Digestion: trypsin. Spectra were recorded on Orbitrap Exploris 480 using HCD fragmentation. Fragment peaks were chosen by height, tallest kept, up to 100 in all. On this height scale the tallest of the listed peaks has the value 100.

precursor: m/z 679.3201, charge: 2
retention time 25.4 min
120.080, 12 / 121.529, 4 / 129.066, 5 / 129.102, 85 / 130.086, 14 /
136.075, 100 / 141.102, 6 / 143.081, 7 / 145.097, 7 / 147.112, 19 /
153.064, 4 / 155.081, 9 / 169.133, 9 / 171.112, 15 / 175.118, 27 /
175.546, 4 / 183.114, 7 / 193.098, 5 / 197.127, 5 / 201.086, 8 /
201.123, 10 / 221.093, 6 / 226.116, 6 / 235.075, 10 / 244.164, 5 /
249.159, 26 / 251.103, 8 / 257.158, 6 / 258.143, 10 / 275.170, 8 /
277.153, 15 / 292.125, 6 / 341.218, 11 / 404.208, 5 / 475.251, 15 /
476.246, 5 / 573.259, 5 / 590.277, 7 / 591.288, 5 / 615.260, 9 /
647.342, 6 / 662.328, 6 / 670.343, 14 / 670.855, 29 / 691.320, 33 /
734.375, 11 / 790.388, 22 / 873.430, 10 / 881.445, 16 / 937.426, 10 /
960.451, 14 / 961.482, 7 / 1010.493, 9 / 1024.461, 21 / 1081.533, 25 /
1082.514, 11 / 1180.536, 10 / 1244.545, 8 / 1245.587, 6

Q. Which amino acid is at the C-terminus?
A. Lysine, i.e. K.

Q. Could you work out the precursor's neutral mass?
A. Computed: 1356.626 Da. Method: (m/z − 1.00728) × 2.

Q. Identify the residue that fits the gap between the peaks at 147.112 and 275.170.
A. Gap 128.058: glutamine (Q), residue mass 128.059.

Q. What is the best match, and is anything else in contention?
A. IGYSM[Oxidation]VTDAEQK [99%]

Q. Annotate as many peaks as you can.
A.
129.102  y_1-H2O
130.086  y_1-NH3
136.075  immonium Y
147.112  y_1
171.112  b_2
257.158  y_2-H2O
258.143  y_2-NH3
275.170  y_2
404.208  y_3
475.251  y_4
573.259  y_5-NH3
590.277  y_5
691.320  y_6
790.388  y_7
873.430  y_8-CH4SO
937.426  y_8
1024.461  y_9
1180.536  y_11-CH4SO
1244.545  y_11

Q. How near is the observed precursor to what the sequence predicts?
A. theoretical_mz=679.3188; error=+1.9 ppm.

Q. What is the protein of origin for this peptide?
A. Cysteine synthase, mitochondrial (OASC, Q43725), residues 157 to 168; number of other genes with the same peptide: 2.